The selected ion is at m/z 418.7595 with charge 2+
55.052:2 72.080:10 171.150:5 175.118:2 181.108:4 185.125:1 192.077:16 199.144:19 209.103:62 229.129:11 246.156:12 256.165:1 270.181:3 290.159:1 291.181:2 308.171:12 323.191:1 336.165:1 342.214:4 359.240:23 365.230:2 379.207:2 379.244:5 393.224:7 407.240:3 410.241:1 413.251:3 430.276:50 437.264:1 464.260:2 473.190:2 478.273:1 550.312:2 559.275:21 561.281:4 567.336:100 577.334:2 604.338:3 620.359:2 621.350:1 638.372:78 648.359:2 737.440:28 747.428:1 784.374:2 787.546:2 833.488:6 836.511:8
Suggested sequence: VVAHALAR
Match probability: 99%
Modifications: none
Formula: C37H65N13O9
Precursor mass error: +1.9 ppm
Explained intensity: 86%
Backbone bonds with an ion: 7 of 7
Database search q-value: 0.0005
Precursor neutral mass: 835.504 Da
Labelled peaks:
175.118  y1
246.156  y2
359.240  y3
430.276  y4
567.336  y5
638.372  y6
737.440  y7
199.144  b2
270.181  b3
407.240  b4
478.273  b5
229.129  y2-NH3
342.214  y3-NH3
413.251  y4-NH3
550.312  y5-NH3
621.350  y6-NH3
171.150  a2
379.244  a4
410.241  p-NH3^2
836.511  p
181.108  int(AH-CO)
209.103  int(AH)
256.165  int(ALA)
308.171  int(VAH)
379.207  int(VAHA)
393.224  int(AHAL)
72.080  imm(V)

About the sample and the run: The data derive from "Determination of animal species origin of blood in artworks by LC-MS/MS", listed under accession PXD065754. Experimental condition: extract: tryptic peptide digest. Digestion of the proteins employed trypsin. MS instrument: timsTOF HT.